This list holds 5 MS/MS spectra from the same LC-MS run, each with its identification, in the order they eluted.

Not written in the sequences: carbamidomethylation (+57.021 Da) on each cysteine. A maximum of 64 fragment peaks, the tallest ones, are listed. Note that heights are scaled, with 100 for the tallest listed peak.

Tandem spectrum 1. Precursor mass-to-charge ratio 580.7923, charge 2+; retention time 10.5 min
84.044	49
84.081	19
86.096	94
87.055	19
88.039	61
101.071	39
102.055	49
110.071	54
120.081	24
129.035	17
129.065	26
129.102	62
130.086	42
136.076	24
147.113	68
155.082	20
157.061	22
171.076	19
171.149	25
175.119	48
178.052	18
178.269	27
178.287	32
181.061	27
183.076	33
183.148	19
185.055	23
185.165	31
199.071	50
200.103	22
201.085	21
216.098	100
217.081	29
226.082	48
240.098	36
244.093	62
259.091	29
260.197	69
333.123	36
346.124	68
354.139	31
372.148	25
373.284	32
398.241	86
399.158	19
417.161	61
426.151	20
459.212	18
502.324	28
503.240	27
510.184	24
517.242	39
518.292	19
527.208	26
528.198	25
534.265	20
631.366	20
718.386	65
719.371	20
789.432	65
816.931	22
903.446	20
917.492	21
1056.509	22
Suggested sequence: NEQASEEILK
Reliability: near certain, 99%
Mass error: -1.8 ppm
Cleavages seen: 7 of 9
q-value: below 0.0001
Source protein: Protein SET (SET, Q01105)
Location: 59-68
Taxon: Homo sapiens
Residues the ladder does not order: N1-E2, A4-S5
Peak annotations:
ion	m/z
y1 +K	147.113
y2 +L	260.197
y3 +I	373.284
y4 +E	502.324
y5 +E	631.366
y7 +AS	789.432
y8 +Q	917.492
b2 +NE	244.093
b3 +Q	372.148
y1-H2O	129.102
y1-NH3	130.086
b2-H2O	226.082
b3-H2O	354.139
a1	87.055
a2	216.098
int(SEE)	346.124
int(ASEE)	417.161
int(SEEI)	459.212
E-H2O immonium	84.044
K-NH3 immonium	84.081
L/I immonium	86.096
Q immonium	101.071
E immonium	102.055

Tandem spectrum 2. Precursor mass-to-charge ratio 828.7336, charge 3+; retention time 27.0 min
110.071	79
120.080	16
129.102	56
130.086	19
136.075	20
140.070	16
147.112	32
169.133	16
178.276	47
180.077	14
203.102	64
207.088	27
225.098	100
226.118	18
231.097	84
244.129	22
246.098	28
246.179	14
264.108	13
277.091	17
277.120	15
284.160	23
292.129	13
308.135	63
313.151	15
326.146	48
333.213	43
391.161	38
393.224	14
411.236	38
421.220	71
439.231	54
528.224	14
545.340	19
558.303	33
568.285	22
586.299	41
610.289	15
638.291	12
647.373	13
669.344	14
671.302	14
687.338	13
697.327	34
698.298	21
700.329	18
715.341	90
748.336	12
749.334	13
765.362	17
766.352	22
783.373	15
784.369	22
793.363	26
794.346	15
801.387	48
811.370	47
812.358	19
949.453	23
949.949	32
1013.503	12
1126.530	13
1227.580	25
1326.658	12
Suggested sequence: TEIDKPSQMQVTDVQDNSISVK + a sodium ion in place of a proton (+21.982 Da) (site open)
Reliability: very likely, 90%
Source protein: Fibronectin (FN1, P02751)
Location: 1631-1652
Taxon: Homo sapiens
Peak annotations:
ion	m/z
y1 +K	147.112
y2 +V	246.179
y3 +S	333.213
y6 +NSI	647.373
y7 +D(na)	784.369
y10 +DVQ	1126.530
y11 +T	1227.580
y12 +V	1326.658
y14++ +MQ	793.363
y17++ +PSQ	949.453
y18++ +K	1013.503
b2 +TE	231.097
y1-H2O	129.102
y1-NH3	130.086
a2	203.102
int(PSQ)	313.151
y17++ isotope	949.949

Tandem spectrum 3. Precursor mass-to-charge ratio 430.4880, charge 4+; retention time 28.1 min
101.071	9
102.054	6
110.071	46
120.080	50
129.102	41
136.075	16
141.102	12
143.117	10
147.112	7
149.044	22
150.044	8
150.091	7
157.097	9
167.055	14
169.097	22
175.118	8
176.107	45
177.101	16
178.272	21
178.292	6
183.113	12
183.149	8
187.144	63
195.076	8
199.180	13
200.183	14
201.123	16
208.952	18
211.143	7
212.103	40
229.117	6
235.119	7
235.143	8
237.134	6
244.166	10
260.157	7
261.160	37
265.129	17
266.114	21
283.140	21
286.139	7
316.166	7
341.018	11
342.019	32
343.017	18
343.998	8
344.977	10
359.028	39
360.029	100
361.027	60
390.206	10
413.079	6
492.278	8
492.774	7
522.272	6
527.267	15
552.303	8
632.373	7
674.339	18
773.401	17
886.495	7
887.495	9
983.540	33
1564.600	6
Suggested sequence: TLGVEVHPLVFHTNR
Reliability: near certain, 98%
Mass error: -2.0 ppm
Cleavages seen: 7 of 14
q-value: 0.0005
Source protein: GTP-binding nuclear protein Ran (RAN, P62826)
Location: 42-56
Taxon: Homo sapiens
Residues the ladder does not order: T1-H7, T13-N14
Peak annotations:
ion	m/z
y1 +R	175.118
y3 +TN	390.206
y4 +H	527.267
y5 +F	674.339
y6 +V	773.401
y7 +L	886.495
y8 +P	983.540
y8++	492.278
a2	187.144
a3	244.166
int(GVE)	286.139
E immonium	102.054
H immonium	110.071
F immonium	120.080

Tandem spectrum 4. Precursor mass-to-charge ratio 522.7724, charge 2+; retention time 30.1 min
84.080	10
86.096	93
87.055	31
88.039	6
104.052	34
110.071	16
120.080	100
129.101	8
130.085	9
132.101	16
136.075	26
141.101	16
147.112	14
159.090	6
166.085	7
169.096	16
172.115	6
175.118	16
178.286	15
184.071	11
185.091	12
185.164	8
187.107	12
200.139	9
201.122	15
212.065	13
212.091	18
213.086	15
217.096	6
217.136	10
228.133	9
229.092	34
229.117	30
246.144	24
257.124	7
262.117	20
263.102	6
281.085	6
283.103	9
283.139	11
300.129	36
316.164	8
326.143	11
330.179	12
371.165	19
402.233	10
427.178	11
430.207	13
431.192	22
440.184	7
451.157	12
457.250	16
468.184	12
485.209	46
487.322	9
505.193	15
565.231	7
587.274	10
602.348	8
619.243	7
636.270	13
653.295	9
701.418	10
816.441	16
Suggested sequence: MPDVDLNLK
Reliability: very likely, 95%
Mass error: -1.8 ppm
Cleavages seen: 6 of 8
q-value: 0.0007
Source protein: Neuroblast differentiation-associated protein AHNAK (AHNAK, Q09666)
Taxon: Homo sapiens
Residues the ladder does not order: L6-L8
Peak annotations:
ion	m/z
y1 +K	147.112
y4 +LNL	487.322
y5 +D	602.348
y6 +V	701.418
y7 +D	816.441
y8++ +P	457.250
y1-H2O	129.101
y1-NH3	130.085
b6-H2O	653.295
int(PDVD)	427.178
K-NH3 immonium	84.080
L/I immonium	86.096
N immonium	87.055
D immonium	88.039
M immonium	104.052

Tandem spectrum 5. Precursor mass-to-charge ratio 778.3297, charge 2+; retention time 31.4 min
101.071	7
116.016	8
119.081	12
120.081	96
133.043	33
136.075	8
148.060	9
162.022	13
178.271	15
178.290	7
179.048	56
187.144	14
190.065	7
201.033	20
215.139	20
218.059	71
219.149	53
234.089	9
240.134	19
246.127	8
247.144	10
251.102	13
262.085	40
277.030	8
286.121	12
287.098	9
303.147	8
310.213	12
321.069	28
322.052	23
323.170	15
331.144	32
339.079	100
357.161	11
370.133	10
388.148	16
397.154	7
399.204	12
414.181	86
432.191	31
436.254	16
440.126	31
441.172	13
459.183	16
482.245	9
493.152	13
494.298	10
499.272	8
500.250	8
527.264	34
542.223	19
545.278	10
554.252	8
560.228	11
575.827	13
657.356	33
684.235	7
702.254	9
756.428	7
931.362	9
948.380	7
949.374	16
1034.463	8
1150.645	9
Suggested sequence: GCITIIGGGDTATCC
Reliability: near certain, 99%
Mass error: -1.8 ppm
Cleavages seen: 7 of 14
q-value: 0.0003
Source protein: Phosphoglycerate kinase 1 (PGK1, P00558)
Location: 366-380
Taxon: Homo sapiens
Residues the ladder does not order: G1-C2, I6-A12
Peak annotations:
ion	m/z
y1 +C	179.048
y2 +C	339.079
y3 +T	440.126
b2 +GC	218.059
b3 +I	331.144
b4 +T	432.191
b5 +I	545.278
y2-H2O	321.069
y4-H2O	493.152
b4-H2O	414.181
b5-H2O	527.264
a2	190.065
a3	303.147
int(GGGD)	287.098
C(cam) immonium	133.043

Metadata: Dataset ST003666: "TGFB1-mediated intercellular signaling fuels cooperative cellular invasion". Derived from Homo sapiens. Recorded for this sample: material: conditioned medium; strain: leader subpopulation. The enzyme used for digestion was trypsin. Instrument = Thermo Orbitrap Fusion Lumos Tribrid; fragmentation = HCD.